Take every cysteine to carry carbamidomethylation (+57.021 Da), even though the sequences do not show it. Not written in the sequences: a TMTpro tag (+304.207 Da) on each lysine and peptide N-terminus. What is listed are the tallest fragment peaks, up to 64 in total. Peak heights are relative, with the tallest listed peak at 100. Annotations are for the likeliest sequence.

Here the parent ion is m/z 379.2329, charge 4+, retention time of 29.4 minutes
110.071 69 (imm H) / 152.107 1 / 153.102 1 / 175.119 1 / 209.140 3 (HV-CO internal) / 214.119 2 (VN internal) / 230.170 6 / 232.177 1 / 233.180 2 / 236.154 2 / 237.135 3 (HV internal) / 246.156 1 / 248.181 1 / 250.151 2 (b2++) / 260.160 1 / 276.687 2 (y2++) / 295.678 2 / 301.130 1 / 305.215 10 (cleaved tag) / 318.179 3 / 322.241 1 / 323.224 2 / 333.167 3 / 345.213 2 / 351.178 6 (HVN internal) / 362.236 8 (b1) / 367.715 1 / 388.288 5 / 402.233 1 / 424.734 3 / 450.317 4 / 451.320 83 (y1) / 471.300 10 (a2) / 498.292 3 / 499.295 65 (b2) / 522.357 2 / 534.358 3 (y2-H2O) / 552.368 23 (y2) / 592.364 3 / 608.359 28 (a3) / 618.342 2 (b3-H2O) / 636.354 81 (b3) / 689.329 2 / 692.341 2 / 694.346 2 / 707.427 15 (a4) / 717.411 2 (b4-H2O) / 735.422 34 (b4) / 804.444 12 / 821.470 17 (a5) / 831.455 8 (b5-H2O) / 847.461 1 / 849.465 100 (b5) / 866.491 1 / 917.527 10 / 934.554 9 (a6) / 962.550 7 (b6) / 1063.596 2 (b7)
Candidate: GHHVNITK (confidence 99%)
Mods: only the fixed ones; Elemental formula: C55[13C]14H114N16[15N]4O17; Precursor mass error: +0.2 ppm; Bonds covered: 7 of 7; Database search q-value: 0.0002; Taxon: Rattus norvegicus; Neutral mass: 1512.902 Da; Order taken from the database: none

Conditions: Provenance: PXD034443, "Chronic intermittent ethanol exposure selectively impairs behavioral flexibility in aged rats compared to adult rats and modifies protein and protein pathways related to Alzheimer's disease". Taxonomy: Rattus norvegicus. Conditions of this sample: material: hippocampus; time: young adult (8 weeks old at start); tmt mix: ethanol gavage and water gavage rats; fraction: 8. Proteolysis: trypsin. The mass spectrometer was Q Exactive HF.